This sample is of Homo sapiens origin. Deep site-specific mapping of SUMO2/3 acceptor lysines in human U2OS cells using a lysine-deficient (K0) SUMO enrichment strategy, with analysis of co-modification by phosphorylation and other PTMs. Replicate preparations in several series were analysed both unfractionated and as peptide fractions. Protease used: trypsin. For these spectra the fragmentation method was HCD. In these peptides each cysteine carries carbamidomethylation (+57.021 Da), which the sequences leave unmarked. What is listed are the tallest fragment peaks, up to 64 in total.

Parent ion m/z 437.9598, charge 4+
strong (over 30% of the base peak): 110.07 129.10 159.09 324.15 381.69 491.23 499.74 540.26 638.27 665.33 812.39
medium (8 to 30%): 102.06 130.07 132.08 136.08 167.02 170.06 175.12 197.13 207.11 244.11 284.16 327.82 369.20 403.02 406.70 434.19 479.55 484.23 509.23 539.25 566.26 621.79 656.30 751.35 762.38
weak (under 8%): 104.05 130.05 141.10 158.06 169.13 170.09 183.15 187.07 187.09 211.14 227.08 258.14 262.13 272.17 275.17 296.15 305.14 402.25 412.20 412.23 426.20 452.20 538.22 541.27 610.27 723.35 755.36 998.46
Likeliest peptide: HWQGEIWGVDEHQK
Reliability: very high, 99%
Modified residues: none | Molecular formula: C79H109N23O23 | Monoisotopic mass: 1747.8067 Da | Bonds covered: 11 of 13 | Protein match: Zinc finger protein 569 (ZNF569, Q5MCW4) | Protein positions: 77-90 | Observed mass: 1747.810 Da
Labelled peaks:
275.17 y2
412.23 y3
541.27 y4
656.30 y5
755.36 y6
812.39 y7
406.70 y7++
998.46 y8
499.74 y8++
324.15 b2
452.20 b3
509.23 b4
638.27 b5
751.35 b6
129.10 y1-H2O
258.14 y2-NH3
262.13 y4-H2O++
491.23 y8-NH3++
434.19 b3-H2O
296.15 a2
610.27 a5
723.35 a6
187.07 internal-GE
244.11 internal-WG
102.06 imm. E
110.07 imm. H
159.09 imm. W